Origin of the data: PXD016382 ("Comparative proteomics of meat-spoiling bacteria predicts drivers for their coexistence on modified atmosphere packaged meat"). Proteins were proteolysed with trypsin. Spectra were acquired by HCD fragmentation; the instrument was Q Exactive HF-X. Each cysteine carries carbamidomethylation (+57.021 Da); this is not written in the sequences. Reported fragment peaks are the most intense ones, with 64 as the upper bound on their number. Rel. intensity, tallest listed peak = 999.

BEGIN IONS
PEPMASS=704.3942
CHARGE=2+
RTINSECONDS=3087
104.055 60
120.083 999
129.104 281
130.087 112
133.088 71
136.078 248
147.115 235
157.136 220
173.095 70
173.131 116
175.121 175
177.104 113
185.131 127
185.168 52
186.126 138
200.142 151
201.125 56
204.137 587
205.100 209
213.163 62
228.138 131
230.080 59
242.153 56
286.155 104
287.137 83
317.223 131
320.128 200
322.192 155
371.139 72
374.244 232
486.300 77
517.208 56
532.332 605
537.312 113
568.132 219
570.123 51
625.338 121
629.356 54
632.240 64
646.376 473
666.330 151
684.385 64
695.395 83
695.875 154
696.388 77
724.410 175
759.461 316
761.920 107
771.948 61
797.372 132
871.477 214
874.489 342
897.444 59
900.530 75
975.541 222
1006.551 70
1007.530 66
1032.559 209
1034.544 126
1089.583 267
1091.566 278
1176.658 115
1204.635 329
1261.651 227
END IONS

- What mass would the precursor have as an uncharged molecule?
  Result 1406.774 Da; calc: (m/z − 1.00728) × 2.

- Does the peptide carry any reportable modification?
  The answer is no.

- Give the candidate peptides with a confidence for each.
  REPLEVFYGLGK
Est. probability: 99%

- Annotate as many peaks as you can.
  120.083 = Imm-F | 129.104 = y1-H2O | 130.087 = y1-NH3 | 136.078 = Imm-Y | 147.115 = y1 | 186.126 = y2-H2O | 204.137 = y2 | 228.138 = internal-GLG | 286.155 = b2 | 317.223 = y3 | 374.244 = y4 | 537.312 = y5 | 625.338 = b5 | 684.385 = y6 | 695.395 = precursor-H2O(2+) | 695.875 = precursor-NH3(2+) | 724.410 = b6 | 871.477 = b7 | 1006.551 = a8 | 1034.544 = b8 | 1091.566 = b9
Likely co-fragmented peptide: FGDGGTDINPIFR, 2+, precursor 704.86. Ions: 175.121 = y1 | 205.100 = b2 | 320.128 = b3 | 322.192 = y2 | 532.332 = y4 | 646.376 = y5 | 759.461 = y6 | 874.489 = y7 | 975.541 = y8 | 1032.559 = y9 | 1089.583 = y10